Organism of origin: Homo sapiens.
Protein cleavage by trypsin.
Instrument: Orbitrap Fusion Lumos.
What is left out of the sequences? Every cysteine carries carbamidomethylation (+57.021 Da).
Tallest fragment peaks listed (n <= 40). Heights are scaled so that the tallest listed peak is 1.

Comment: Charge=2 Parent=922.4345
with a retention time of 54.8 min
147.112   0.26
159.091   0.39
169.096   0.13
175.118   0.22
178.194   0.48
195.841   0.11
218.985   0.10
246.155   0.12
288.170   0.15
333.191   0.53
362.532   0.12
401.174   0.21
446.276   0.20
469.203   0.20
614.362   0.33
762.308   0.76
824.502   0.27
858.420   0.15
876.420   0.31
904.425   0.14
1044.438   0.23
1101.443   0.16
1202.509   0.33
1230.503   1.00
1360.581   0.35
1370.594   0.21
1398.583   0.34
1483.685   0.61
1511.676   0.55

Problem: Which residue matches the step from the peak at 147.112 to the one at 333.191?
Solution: Gap: 186.079 | Match: tryptophan (W) | Residue mass: 186.079

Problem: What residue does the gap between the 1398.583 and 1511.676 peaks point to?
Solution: The observed gap, 113.093, agrees with the residue mass of leucine or isoleucine (L/I), 113.084.

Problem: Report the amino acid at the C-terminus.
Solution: Lysine, symbol K.

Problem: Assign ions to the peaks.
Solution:
147.112,y1+
333.191,y2+
446.276,y3+
614.362,y5+
401.174,b3+
762.308,b6+
1044.438,b10+
1101.443,b11+
1230.503,b12+
1398.583,b14+
1511.676,b15+
1202.509,a12+
1370.594,a14+
1483.685,a15+
169.096,internal PA
469.203,internal PGGAGE
159.091,W immonium

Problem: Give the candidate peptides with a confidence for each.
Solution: REDMTEPGGAGEPALWK
Certainty: near certain, 99%

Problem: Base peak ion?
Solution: The peak at m/z 1230.503 is the ion b12+, which here means the first 12 residues (REDMTEPGGAGE), charge 1+.

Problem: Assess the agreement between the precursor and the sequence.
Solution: -1.4 ppm, based on a calculated m/z of 922.4358.

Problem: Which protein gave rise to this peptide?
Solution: Tudor and KH domain-containing protein (TDRKH, Q9Y2W6), residues 222 to 238.